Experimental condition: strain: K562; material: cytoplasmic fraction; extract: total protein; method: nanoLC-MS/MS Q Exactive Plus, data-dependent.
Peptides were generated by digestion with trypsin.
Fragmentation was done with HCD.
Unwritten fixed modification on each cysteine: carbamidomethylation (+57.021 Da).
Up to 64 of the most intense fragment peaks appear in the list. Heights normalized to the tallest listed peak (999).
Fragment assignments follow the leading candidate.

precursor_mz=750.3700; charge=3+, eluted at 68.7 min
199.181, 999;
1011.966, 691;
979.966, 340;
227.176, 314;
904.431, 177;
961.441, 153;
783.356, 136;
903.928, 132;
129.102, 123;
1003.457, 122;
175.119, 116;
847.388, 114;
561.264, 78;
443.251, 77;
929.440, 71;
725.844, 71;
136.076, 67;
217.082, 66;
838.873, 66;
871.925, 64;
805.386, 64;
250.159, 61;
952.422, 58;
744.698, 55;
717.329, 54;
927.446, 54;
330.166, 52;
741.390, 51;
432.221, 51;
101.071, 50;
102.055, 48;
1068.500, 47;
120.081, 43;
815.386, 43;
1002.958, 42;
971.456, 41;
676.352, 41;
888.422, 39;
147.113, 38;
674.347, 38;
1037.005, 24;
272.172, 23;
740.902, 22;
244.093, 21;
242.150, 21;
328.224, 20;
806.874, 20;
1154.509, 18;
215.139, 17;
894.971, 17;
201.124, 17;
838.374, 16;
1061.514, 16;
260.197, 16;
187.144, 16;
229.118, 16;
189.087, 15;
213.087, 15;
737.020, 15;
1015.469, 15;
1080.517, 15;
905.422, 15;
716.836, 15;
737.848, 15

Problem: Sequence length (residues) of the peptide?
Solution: Its length is 18 residues.

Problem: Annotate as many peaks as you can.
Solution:
101.07 Q immonium
102.06 E immonium
175.12 y1
187.14 internal-IT-CO
189.09 internal-TD-CO
199.18 a2
201.12 internal-DL-CO
215.14 internal-IT
217.08 internal-TD
227.18 b2
229.12 internal-DL
242.15 internal-LQ
244.09 internal-QD
328.22 b3
330.17 internal-ITD
432.22 y3
443.25 b4
561.26 y4
674.35 y5
716.84 y11-H2O 2+
717.33 y11-NH3 2+
725.84 y11 2+
744.70 prec-NH3 3+
783.36 y12 2+
805.39 y6
815.39 y13-CH4SO 2+
838.37 y13-H2O 2+
838.87 y13-NH3 2+
847.39 y13 2+
871.93 y14-CH4SO 2+
888.42 y7-CH4SO
903.93 y14 2+
904.43 y14 2+ isotope
929.44 y15-CH4SO 2+
952.42 y7
961.44 y15 2+
979.97 y16-CH4SO 2+
1002.96 y16-H2O 2+
1003.46 y16-NH3 2+
1011.97 y16 2+
1068.50 y17 2+
1080.52 y8

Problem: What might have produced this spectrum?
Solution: LITDLQDQNQKM(+15.99)MLEQER [good]

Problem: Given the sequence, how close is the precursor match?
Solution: The m/z should be 750.3682 in theory, so the error is +2.4 ppm.

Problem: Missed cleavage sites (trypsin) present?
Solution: 1, on the C-terminal side of K11.

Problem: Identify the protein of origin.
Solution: Kinesin-1 heavy chain (KIF5B, P33176), residues 729 to 746.

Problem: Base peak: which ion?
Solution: m/z 199.181 is labelled a2, which refers to the first 2 residues (LI), charge 1+, minus CO.